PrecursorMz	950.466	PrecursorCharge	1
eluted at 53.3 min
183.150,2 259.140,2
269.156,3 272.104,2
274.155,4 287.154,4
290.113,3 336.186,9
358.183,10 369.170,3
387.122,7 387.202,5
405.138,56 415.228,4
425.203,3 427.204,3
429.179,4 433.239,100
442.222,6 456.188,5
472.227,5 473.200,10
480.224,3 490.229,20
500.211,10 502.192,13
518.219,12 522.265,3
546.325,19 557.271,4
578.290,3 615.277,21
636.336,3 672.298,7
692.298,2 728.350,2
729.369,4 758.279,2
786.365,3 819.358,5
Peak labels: 336.186 [y3] | 433.239 [y4] | 546.325 [y5] | 290.113 [b3] | 405.138 [b4] | 518.219 [b5] | 615.277 [b6] | 728.350 [b7] | 415.228 [y4-H2O] | 387.122 [b4-H2O] | 500.211 [b5-H2O] | 490.229 [a5]
Peptide: SMADIPLGF
Probability correct: 99%
Modified residues: none
Chemical formula: C43H67N9O13S
Theoretical neutral mass: 949.4579 Da
Intensity explained: 68%
Cleavages seen: 5 of 8
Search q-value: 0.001
From protein: 60S ribosome subunit biogenesis protein NIP7 homolog (NIP7, Q9Y221)
Organism: Homo sapiens
Measured neutral mass: 949.459 Da

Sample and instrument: The sample derives from Homo sapiens. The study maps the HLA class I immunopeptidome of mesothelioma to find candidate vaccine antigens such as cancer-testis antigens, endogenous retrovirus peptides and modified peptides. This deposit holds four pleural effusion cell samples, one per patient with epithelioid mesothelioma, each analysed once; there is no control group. Recorded for this sample: material: pleural effusion cells; clinical group: epithelioid malignant pleural mesothelioma; extract: HLA class I peptides (W6/32 immunoprecipitation). Protease treatment was omitted before the peptides were measured. Acquisition instrument: Bruker Daltonics timsTOF series.